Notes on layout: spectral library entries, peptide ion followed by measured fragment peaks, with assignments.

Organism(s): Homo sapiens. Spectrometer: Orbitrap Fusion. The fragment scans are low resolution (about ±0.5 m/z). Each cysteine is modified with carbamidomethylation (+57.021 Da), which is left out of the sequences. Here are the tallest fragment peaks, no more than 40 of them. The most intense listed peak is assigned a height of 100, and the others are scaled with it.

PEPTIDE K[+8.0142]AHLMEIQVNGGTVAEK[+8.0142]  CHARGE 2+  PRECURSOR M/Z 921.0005
```
[685.5,100]
[251.1,97]
[877.5,92]
[817.6,86] y_15^2+
[1383.7,85] y_13
[1384.7,83] y_13 isotope
[687.5,83]
[912.3,80] p-H2O^2+
[355.2,75] y_3
[327.2,70] b_3-H2O
[686.5,69]
[807.0,69]
[651.3,66]
[1314.5,65]
[783.4,64] y_8
[458.2,63] b_4
[903.5,60]
[284.2,60] y_2
[155.1,58] y_1
[345.2,56] b_3
[185.1,55]
[1252.6,50] y_12
[904.5,49]
[1123.6,48] y_11
[589.3,46] b_5
[266.2,46]
[1010.5,46] y_10
[494.3,45]
[430.2,43]
[799.0,42]
[1059.6,42]
[718.4,42] b_6
[1497.7,42]
[175.2,41]
[855.5,40]
[913.2,40]
[764.5,40]
[495.3,39]
[882.5,39] y_9
[959.5,39] b_8
```
Confidence: confident, 99%

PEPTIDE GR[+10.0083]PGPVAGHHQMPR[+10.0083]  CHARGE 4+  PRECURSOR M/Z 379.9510
```
[678.3,100] y_5
[238.4,69] b_5^2+
[541.3,61] y_4
[207.3,43] y_3^2+
[266.2,41]
[224.2,39] b_2
[340.0,39] y_5^2+
[264.2,30] y_2-H2O
[282.3,29] y_2
[472.4,29] y_8^2+
[679.3,29] y_5 isotope
[350.3,28] a_4
[419.4,27]
[413.3,26] y_3
[408.3,22] y_6^2+
[167.3,22]
[248.3,21]
[432.3,20]
[155.3,20]
[185.4,20]
[195.3,18]
[273.7,18]
[321.3,15] b_3
[377.3,15]
[546.3,14]
[542.3,14] y_4 isotope
[436.8,12] y_7^2+
[523.3,12]
[322.3,11]
[680.3,11]
[375.3,10]
[314.2,10]
[397.2,9]
[524.3,9]
[521.9,9] y_9^2+
[249.3,9]
[275.2,8]
[178.3,8]
[403.2,8]
[169.4,8]
```
Confidence: confident, 99%